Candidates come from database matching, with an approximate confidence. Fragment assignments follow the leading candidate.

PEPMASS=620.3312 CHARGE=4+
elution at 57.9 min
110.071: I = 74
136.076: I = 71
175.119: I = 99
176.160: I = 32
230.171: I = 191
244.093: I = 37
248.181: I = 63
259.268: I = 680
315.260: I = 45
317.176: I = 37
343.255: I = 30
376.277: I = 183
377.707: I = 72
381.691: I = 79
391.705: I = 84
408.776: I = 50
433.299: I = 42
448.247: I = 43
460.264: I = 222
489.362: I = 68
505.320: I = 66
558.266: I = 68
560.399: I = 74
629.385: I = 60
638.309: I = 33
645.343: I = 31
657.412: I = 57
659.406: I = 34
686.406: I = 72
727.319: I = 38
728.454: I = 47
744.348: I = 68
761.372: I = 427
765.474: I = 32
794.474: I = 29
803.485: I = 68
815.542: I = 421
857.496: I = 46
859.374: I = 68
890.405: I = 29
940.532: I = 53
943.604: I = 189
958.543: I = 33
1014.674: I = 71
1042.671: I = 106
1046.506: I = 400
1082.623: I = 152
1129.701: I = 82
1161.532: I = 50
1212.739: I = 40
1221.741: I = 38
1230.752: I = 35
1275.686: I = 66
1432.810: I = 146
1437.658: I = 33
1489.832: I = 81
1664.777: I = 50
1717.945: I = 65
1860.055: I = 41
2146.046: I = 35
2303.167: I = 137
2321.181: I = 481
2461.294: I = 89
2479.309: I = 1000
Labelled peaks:
mz,ion
175.12,y1
460.26,y3
761.37,y5
1046.51,y8
1161.53,y9
343.26,b1
815.54,b3
943.60,b4
1042.67,b5
1129.70,b6
1230.75,b7
1432.81,b9
1489.83,b10
1717.95,b12
558.27,y4-17
744.35,y5-17
859.37,y6-17
1212.74,b7-18
315.26,a1
1014.67,a5
230.17,intact tag
Top hit: [+229.1629]-IK[+229.1629]DQVSTSN[+0.9840]GLDWDRER, 0.99
Modifications: a TMT 6/10/11-plex tag on the N-terminus, a TMT 6/10/11-plex tag on K2 and deamidation on N9
Molecular formula: C100[13C]8H174N28[15N]2O36
Error: +1.6 ppm
Cleavages seen: 12 of 16
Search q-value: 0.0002
Protein's organism: Bacillus subtilis
Observed mass: 2477.296 Da
Order not fixed by the main ion series: K2-D3, L11-D12, W13-D14, R15-E16

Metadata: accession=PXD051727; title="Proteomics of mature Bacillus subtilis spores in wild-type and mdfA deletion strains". Derived from Bacillus subtilis PY79. The sample: strain: PY79; material: mature spores; extract: high pH reversed-phase peptide fraction; fraction: 3. Enzymatic digestion was performed using trypsin. Data were collected on Orbitrap Fusion.